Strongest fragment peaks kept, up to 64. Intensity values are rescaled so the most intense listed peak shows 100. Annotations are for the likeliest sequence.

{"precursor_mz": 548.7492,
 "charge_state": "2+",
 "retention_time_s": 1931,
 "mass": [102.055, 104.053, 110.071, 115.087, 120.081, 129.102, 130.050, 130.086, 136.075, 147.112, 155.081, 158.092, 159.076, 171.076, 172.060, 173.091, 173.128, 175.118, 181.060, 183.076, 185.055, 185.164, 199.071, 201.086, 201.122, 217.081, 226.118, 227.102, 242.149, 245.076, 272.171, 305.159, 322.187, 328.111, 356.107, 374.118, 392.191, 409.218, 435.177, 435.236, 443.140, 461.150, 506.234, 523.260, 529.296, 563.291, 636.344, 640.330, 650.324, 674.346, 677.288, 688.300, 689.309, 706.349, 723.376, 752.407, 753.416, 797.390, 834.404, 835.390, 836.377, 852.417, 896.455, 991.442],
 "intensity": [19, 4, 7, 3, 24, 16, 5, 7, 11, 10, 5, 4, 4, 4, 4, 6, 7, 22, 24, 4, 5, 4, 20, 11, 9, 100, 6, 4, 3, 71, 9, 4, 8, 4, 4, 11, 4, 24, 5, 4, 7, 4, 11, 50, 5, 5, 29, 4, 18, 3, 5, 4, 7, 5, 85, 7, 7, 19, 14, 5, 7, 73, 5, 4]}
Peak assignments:
* 175.118 = y1
* 322.187 = y2
* 409.218 = y3
* 523.260 = y4
* 636.344 = y5
* 723.376 = y6
* 852.417 = y7
* 245.076 = b2
* 374.118 = b3
* 461.150 = b4
* 158.092 = y1-NH3
* 305.159 = y2-NH3
* 392.191 = y3-NH3
* 506.234 = y4-NH3
* 706.349 = y6-NH3
* 834.404 = y7-H2O
* 835.390 = y7-NH3
* 356.107 = b3-H2O
* 443.140 = b4-H2O
* 217.081 = a2
* 173.128 = int SL-CO
* 201.122 = int SL
* 102.055 = immonium E
* 120.081 = immonium F
First choice: DEESLNSFR (99%)
Mass error: +0.5 ppm
Share of listed intensity explained: 67%
Backbone bonds with an ion: 7 of 8
Measured neutral mass: 1095.484 Da

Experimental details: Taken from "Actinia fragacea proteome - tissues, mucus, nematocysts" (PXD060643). Source species: Actinia fragacea. Proteolysis was carried out with trypsin. MS instrument: Q Exactive HF | fragmentation: HCD.